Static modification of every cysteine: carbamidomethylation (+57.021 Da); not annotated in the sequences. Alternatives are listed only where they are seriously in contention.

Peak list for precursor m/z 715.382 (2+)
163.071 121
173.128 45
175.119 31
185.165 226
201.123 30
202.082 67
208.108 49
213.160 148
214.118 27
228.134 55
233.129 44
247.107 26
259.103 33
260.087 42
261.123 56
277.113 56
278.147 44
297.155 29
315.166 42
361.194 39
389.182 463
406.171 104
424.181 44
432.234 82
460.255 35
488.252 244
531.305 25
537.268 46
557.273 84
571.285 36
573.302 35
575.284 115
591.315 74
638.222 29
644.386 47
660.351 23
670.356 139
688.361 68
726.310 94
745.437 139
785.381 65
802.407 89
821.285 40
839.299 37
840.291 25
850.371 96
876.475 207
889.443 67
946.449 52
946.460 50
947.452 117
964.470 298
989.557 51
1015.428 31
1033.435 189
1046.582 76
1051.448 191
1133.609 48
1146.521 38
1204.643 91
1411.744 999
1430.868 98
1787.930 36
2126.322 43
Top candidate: QPASGLMTLVAWR
Estimated confidence: 99%
Mods: none; Monoisotopic mass: 1428.7548 Da; Intensity explained: 16%; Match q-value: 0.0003; Measured neutral mass: 1428.749 Da; Stretches of unproven order: Q1-P2
Fragment ions: 175.12 is y1, 208.11 is b2-H2O, 297.16 is b3, 361.19 is y2, 424.18 is b5-NH3, 432.23 is y3, 531.31 is y4, 537.27 is b6-NH3, 644.39 is y5, 745.44 is y6, 876.48 is y7, 989.56 is y8, 1046.58 is y9, 1133.61 is y10, 1204.64 is y11

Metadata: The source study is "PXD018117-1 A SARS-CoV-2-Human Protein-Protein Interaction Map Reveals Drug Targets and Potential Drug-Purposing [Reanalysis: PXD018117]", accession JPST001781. The protease here was trypsin. The instrument was Q Exactive Plus.